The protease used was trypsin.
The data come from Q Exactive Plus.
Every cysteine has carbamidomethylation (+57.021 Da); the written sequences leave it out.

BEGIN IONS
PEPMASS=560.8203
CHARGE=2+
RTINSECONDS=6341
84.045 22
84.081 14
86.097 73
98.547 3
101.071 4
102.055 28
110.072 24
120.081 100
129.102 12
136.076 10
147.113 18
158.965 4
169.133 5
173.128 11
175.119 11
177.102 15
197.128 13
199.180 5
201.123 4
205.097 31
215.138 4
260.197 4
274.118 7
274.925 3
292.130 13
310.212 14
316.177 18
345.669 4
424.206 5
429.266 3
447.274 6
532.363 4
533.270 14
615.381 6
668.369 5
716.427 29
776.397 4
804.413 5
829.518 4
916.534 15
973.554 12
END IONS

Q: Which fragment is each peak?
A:
  84.045 imm(Q-17)
  84.081 imm(K-17)
  86.097 imm(L/I)
  101.071 imm(Q)
  120.081 imm(F)
  129.102 y1-18
  147.113 y1
  173.128 internal SI-28
  177.102 a2
  197.128 internal IT-18
  201.123 internal SI
  205.097 b2
  215.138 internal IT
  260.197 y2
  274.118 b3-18
  292.130 b3
  615.381 y5
  716.427 y6
  829.518 y7
  916.534 y8
  973.554 y9

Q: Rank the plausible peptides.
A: FGSITNQLLK
Probability correct: 99%